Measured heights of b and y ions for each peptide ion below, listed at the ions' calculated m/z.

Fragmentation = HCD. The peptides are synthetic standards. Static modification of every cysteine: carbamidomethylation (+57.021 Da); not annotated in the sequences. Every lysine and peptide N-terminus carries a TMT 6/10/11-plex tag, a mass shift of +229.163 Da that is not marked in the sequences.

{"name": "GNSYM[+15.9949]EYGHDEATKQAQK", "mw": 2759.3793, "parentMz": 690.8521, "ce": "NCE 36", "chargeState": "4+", "peak_mz": [376.276, 401.235, 488.267, 504.334, 530.848, 538.639, 557.646, 575.371, 581.371, 612.000, 616.890, 651.330, 655.014, 681.411, 700.293, 703.430, 738.925, 798.365, 807.454, 825.406, 835.965, 917.497, 927.408, 982.018, 1090.471, 1147.493], "h": [27, 3, 19, 17, 12, 36, 13, 15, 19, 8, 32, 41, 17, 44, 6, 14, 100, 8, 34, 7, 55, 23, 21, 7, 10, 13], "label": ["y1", "b2", "b3", "y2", "y5++", "y10+++", "y11+++", "y3", "y6++", "y12+++", "y7++", "b4", "y13+++", "y8++", "b10++", "y4", "y9++", "b5", "y10++", "y17+++", "y11++", "y12++", "b6", "y13++", "b7", "b8"]}

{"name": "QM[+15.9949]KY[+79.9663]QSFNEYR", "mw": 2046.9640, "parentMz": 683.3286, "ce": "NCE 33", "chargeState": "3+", "peak_mz": [120.081, 175.119, 338.182, 358.229, 431.765, 467.225, 505.264, 553.279, 581.268, 617.309, 660.825, 728.336, 734.359, 772.361, 791.380, 815.368, 845.879, 855.902, 937.433, 943.427], "h": [2, 29, 100, 16, 3, 3, 2, 4, 4, 5, 4, 4, 2, 4, 5, 6, 2, 16, 5, 2], "label": ["imm F", "y1", "y2", "b1", "b3++", "y3", "b2", "b4++", "y4", "b5++", "b6++", "y5", "b7++", "y9++", "b8++", "y6", "y10++", "b9++", "b10++", "y7"]}

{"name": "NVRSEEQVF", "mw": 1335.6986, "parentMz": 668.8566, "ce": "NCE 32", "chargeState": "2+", "peak_mz": [166.086, 265.155, 343.711, 344.213, 408.232, 443.282, 472.754, 536.783, 586.317, 599.383, 815.457, 894.432, 944.500, 993.500, 1072.558, 1171.627], "h": [9, 7, 2, 4, 11, 3, 29, 100, 67, 3, 3, 2, 10, 4, 17, 4], "label": ["y1", "y2", "b4++", "b1", "b5++", "b2", "b6++", "b7++", "b8++", "b3", "b5", "y7", "b6", "y8", "b7", "b8"]}

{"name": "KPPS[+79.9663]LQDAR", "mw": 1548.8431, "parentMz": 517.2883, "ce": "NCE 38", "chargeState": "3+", "peak_mz": [175.119, 246.156, 294.218, 342.744, 361.183, 489.242, 587.428, 602.326, 652.854], "h": [12, 100, 22, 5, 1, 2, 16, 3, 3], "label": ["y1", "y2", "b1++", "b2++", "y3", "y4", "b1", "y5", "b7++"]}

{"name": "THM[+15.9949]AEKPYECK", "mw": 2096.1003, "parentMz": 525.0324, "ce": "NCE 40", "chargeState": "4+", "peak_mz": [234.642, 268.657, 308.160, 331.218, 343.678, 376.276, 391.555, 408.200, 423.906, 463.236, 468.277, 536.306, 586.829, 615.312, 641.865, 665.349, 706.386, 741.905, 815.392, 828.412, 925.465], "h": [51, 4, 55, 32, 17, 46, 10, 11, 2, 9, 100, 72, 15, 3, 29, 52, 19, 26, 3, 31, 57], "label": ["b2++", "y2++", "b3++", "b1", "b4++", "y1", "b6+++", "b5++", "b7+++", "y5++", "b2", "y2", "b6++", "b3", "y6++", "y3", "y7++", "y8++", "b5", "y4", "y5"]}

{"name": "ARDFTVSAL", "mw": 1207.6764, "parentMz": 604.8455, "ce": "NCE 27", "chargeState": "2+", "peak_mz": [132.102, 203.139, 290.171, 360.206, 389.239, 410.729, 460.264, 490.287, 503.780, 539.298, 572.335, 637.356, 820.451, 919.520, 1006.552, 1077.589], "h": [9, 15, 10, 3, 2, 7, 22, 2, 48, 100, 25, 8, 2, 9, 6, 3], "label": ["y1", "y2", "y3", "b4++", "y4", "b5++", "b6++", "y5", "b7++", "b8++", "b3", "y6", "b5", "b6", "b7", "b8"]}

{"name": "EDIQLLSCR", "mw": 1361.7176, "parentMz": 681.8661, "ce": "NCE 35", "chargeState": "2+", "peak_mz": [175.119, 335.150, 359.213, 422.182, 474.240, 535.266, 587.324, 648.350, 715.382, 776.408, 828.466, 889.492, 941.551, 1004.519, 1028.583], "h": [49, 11, 26, 15, 100, 11, 28, 10, 62, 10, 37, 39, 13, 13, 5], "label": ["y1", "y2", "b1", "y3", "b2", "y4", "b3", "y5", "b4", "y6", "b5", "y7", "b6", "y8", "b7"]}

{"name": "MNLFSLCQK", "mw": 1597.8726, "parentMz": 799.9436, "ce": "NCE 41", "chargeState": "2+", "peak_mz": [361.211, 376.276, 475.254, 504.334, 588.338, 664.365, 735.406, 777.449, 822.438, 864.481, 935.522, 1011.549, 1095.553, 1124.634, 1223.611, 1238.677], "h": [56, 52, 100, 23, 51, 35, 34, 15, 31, 21, 8, 12, 5, 4, 2, 4], "label": ["b1", "y1", "b2", "y2", "b3", "y3", "b4", "y4", "b5", "y5", "b6", "y6", "b7", "y7", "b8", "y8"]}